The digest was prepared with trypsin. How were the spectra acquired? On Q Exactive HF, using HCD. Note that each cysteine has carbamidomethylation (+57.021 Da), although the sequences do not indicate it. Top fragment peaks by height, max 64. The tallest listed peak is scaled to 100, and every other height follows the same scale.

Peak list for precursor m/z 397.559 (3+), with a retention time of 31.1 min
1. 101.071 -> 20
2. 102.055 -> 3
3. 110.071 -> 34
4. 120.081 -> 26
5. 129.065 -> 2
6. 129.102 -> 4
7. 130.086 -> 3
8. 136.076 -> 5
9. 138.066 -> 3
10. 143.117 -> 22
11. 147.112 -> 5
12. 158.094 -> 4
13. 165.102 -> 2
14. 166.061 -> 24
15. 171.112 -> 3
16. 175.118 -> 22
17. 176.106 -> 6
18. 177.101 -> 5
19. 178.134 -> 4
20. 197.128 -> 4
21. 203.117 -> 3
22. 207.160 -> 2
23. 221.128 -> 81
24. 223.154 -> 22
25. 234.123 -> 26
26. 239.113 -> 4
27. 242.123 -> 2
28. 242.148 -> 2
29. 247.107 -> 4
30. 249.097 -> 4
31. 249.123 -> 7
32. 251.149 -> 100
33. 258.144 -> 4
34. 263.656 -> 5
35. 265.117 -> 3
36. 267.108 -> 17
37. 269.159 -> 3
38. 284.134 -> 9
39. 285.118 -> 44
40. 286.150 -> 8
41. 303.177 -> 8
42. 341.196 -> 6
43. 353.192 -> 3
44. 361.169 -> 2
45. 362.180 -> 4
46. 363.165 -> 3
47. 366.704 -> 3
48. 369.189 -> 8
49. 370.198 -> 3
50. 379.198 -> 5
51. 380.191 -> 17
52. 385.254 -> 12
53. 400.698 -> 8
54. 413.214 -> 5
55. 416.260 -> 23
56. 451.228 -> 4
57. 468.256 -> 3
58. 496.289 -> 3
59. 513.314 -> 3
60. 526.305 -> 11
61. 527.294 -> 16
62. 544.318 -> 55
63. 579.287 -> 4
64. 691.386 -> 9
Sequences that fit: {"HLAEQVQPLR": "90%", "HLEAQVQPLR": "5%"}
Two adjacent residues could be the other way round.
Formula: C52H87N17O15; Calculated monoisotopic mass: 1189.6568 Da; Backbone bonds with an ion: 6 of 9; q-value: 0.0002; Measured neutral mass: 1189.655 Da; Order not shown by the fragments: H1-L2, A3-E4, P8-L9
Matched peaks under the best match: imm(Q) at 101.071 | imm(E) at 102.055 | imm(H) at 110.071 | y1-NH3 at 158.094 | y1 at 175.118 | a2 at 223.154 | b2 at 251.149 | y3 at 385.254 | b4 at 451.228 | y4-NH3 at 496.289 | y4 at 513.314 | b5 at 579.287